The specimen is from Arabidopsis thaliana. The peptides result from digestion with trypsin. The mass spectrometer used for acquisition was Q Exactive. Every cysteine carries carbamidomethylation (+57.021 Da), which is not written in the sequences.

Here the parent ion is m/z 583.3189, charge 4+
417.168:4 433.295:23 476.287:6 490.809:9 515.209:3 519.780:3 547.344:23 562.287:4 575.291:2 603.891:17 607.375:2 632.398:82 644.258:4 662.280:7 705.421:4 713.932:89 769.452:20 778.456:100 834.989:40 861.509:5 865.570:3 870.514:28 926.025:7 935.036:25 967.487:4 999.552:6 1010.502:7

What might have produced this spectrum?
FNAEEAIEYGLIDKIVRPPR (almost certain, 99%)

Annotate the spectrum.
| m/z | ion |
|---|---|
| 865.570 | y7 |
| 433.295 | y7 2+ |
| 490.809 | y8 2+ +D |
| 547.344 | y9 2+ +I |
| 603.891 | y10 2+ +L |
| 632.398 | y11 2+ +G |
| 713.932 | y12 2+ +Y |
| 476.287 | y12 3+ |
| 778.456 | y13 2+ +E |
| 834.989 | y14 2+ +I |
| 870.514 | y15 2+ +A |
| 935.036 | y16 2+ +E |
| 999.552 | y17 2+ +E |
| 662.280 | b6 |
| 607.375 | y5-NH3 |
| 705.421 | y12-NH3 2+ |
| 769.452 | y13-H2O 2+ |
| 861.509 | y15-H2O 2+ |
| 926.025 | y16-H2O 2+ |
| 644.258 | b6-H2O |

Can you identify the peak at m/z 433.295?
Ion y7 2+ is the peak at m/z 433.295: the last 7 residues (KIVRPPR), charge 2+.

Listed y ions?
y7, y8, y9, y10, y11, y12, y13, y14, y15, y16 and y17.

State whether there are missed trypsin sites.
Missed cleavage count: 1; located after K14.

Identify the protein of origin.
ATP-dependent Clp protease proteolytic subunit-related protein 2, chloroplastic (CLPR2, Q9XJ36), residues 245 to 264 (other genes whose proteins hold it: 2).